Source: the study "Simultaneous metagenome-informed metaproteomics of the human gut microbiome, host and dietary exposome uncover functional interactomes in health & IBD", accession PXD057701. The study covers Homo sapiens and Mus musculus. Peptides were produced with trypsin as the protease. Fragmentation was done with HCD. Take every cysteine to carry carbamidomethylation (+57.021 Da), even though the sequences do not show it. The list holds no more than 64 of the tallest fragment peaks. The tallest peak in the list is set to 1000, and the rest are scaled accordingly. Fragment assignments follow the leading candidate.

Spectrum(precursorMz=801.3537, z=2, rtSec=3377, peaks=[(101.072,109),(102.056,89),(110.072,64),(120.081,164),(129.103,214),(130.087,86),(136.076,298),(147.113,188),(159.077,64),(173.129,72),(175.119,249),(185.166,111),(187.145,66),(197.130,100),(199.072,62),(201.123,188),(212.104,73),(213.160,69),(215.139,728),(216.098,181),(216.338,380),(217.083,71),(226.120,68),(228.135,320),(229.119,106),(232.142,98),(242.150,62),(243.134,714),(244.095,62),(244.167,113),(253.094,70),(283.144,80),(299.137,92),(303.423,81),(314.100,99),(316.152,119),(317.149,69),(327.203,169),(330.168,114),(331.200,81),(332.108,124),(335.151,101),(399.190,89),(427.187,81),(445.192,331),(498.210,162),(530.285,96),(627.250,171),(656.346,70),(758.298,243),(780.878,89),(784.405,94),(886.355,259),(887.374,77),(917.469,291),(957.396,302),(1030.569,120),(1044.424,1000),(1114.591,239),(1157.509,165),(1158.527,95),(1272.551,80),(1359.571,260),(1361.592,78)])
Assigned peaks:
- y1 +R, 175.119
- y2 +C, 335.151
- y3 +Y, 498.210
- y4 +E, 627.250
- y5 +M, 758.298
- y6 +Q, 886.355
- y7 +A, 957.396
- y8 +S, 1044.424
- y9 +I, 1157.509
- y10 +D, 1272.551
- y11 +S, 1359.571
- b2 +LE, 243.134
- b3 +S, 330.168
- b4 +D, 445.192
- b4-H2O, 427.187
- a2, 215.139
- int. SA, 159.077
- int. IS-CO, 173.129
- int. ES-H2O, 199.072
- int. IS, 201.123
- int. ES, 217.083
- int. DI, 229.119
- int. ESD-H2O, 314.100
- int. SDI, 316.152
- int. ESD, 332.108
- imm. Q, 101.072
- imm. E, 102.056
- imm. Y, 136.076
Proposed peptides:
#1 LESDISAQMEYCR 0.99
Elemental formula: C65H104N18O25S2
Theoretical neutral mass: 1600.6861 Da
Error: +4.2 ppm
Matched intensity: 59%
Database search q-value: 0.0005
Protein's organism: Mus musculus
Stretches of unproven order: L1-E2